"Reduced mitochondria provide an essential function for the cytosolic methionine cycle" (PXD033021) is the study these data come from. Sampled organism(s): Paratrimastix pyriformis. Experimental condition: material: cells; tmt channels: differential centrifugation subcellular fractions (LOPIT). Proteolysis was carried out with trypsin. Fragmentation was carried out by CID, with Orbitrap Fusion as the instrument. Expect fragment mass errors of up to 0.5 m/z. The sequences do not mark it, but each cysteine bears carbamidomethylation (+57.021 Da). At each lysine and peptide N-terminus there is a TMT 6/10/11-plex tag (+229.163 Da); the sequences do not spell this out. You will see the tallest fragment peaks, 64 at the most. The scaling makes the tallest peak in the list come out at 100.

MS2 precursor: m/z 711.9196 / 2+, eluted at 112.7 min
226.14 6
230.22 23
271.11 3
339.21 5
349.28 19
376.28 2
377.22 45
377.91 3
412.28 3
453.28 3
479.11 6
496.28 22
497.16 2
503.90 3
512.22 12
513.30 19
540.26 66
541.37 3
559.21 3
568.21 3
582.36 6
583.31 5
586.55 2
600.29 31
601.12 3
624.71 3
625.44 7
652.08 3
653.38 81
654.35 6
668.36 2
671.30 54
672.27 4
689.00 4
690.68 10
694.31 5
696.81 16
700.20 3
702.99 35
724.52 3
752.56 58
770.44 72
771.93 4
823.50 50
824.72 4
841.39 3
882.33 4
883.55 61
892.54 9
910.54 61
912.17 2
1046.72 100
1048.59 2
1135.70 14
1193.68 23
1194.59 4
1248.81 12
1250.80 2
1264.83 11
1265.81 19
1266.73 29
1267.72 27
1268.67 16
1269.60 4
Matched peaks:
271.11,y2-NH3
349.28,a1
377.22,b1
496.28,y4-NH3
497.16,y4-NH3 isotope
512.22,a2
513.30,y4
540.26,b2
541.37,b2 isotope
582.36,y5-H2O
600.29,y5
601.12,y5 isotope
625.44,a3
653.38,b3
671.30,y6
672.27,y6 isotope
702.99,prec-H2O(2+)
724.52,a4
752.56,b4
770.44,y7
823.50,b5
883.55,y8
892.54,b6-H2O
910.54,b6
1046.72,y9
1135.70,b8
1248.81,b9
Best match: FYIVASPQLR, 0.99
Mods: only the fixed ones
Elemental formula: C65[13C]4H108N15[15N]O16
Error: +0.9 ppm
Share of listed intensity explained: 76%
Cleavages seen: 8 of 9
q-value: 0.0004
Protein match: (d)CMP kinase (PAPYR_1204, A0ABQ8USD4)